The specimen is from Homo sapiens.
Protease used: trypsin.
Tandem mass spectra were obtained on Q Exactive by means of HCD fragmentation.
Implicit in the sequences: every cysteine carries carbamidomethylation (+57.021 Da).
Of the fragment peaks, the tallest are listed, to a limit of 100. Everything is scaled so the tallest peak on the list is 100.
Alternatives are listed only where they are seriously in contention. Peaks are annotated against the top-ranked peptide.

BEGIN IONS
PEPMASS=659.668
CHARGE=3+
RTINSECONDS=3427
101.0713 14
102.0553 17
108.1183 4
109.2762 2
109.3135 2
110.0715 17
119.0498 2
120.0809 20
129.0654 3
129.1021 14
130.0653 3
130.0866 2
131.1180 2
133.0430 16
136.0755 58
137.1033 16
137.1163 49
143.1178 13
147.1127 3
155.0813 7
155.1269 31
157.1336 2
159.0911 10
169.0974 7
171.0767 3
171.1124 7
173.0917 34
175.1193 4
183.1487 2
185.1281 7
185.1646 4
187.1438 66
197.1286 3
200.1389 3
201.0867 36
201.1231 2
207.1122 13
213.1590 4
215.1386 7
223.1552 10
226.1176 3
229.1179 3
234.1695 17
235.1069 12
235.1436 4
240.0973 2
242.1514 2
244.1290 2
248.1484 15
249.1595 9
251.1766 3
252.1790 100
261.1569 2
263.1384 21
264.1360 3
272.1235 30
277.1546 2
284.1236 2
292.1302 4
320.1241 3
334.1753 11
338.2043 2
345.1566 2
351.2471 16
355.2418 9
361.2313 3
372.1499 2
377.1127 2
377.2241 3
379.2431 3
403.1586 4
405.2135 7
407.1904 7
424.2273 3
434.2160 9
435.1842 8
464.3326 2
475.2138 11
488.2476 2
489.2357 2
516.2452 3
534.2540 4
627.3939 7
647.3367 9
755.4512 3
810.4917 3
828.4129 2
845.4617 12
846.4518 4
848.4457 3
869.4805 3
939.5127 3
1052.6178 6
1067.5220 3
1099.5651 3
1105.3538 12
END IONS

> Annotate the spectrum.
y1 at 155.1269 | y2 at 252.1790 | y3 at 351.2471 | y4 at 464.3326 | y5 at 627.3939 | y6 at 755.4512 | b2 at 201.0867 | b3 at 272.1235 | b4 at 435.1842 | b5 at 534.2540 | b6 at 647.3367 | y1-H2O at 137.1163 | y2-H2O at 234.1695 | b5-H2O at 516.2452 | a2 at 173.0917 | a3 at 244.1290 | a4 at 407.1904 | int. AYV at 334.1753 | int. LAC at 345.1566 | int. DQQ at 372.1499 | int. CTD at 377.1127 | int. QYL at 405.2135 | immonium Q at 101.0713 | immonium E at 102.0553 | immonium C(cam) at 133.0430 | immonium Y at 136.0755

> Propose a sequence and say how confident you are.
* AEAYVLACTDQQYLVPK[Label:13C(6)15N(2)] 99%

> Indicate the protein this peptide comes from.
DNA-directed RNA polymerase I subunit RPA1 (POLR1A, O95602), residues 606 to 622.

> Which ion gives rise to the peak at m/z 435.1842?
What appears at m/z 435.1842 is b4, namely the first 4 residues (AEAY), charge 1+.

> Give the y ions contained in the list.
y1, y2, y3, y4, y5 and y6.